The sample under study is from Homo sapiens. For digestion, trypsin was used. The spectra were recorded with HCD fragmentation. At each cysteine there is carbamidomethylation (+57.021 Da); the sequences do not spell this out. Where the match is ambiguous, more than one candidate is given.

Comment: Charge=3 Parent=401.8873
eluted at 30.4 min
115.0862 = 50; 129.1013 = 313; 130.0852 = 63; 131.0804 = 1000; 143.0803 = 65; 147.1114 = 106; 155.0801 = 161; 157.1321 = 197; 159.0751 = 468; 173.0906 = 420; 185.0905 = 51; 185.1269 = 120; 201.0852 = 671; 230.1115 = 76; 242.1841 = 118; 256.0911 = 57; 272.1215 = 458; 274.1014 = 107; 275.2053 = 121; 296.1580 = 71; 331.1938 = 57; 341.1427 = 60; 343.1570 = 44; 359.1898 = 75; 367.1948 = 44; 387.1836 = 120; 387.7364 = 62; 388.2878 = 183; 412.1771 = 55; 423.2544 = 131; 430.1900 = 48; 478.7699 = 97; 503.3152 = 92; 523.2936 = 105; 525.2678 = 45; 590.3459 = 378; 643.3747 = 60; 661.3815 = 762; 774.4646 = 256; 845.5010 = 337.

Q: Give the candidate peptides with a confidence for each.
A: SAAQ(deam)ALASDLKK
Match probability: 99%

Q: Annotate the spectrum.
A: [(115.0862, "int(AA-CO)"), (129.1013, "y1-H2O"), (130.0852, "y1-NH3"), (131.0804, "a2"), (143.0803, "int(AA)"), (147.1114, "y1"), (157.1321, "int(AL-CO)"), (159.0751, "b2"), (173.0906, "int(AQ(deam)-CO)"), (185.1269, "int(AL)"), (201.0852, "int(AQ(deam))"), (230.1115, "b3"), (242.1841, "int(LK)"), (256.0911, "int(ASD-H2O)"), (272.1215, "int(AAQ(deam))"), (274.1014, "int(ASD)"), (275.2053, "y2"), (331.1938, "y6²⁺"), (341.1427, "b4-H2O"), (343.1570, "int(AAQ(deam)A)"), (387.1836, "int(LASD)"), (387.7364, "y7²⁺"), (388.2878, "y3"), (412.1771, "b5-H2O"), (423.2544, "y8²⁺"), (430.1900, "b5"), (478.7699, "y9-H2O²⁺"), (503.3152, "y4"), (523.2936, "y10²⁺"), (590.3459, "y5"), (643.3747, "y6-H2O"), (661.3815, "y6"), (774.4646, "y7"), (845.5010, "y8")]

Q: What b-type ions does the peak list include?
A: b2, b3 and b5.

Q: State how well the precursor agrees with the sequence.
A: The calculated m/z equals 401.8908; accordingly, the error equals -8.8 ppm.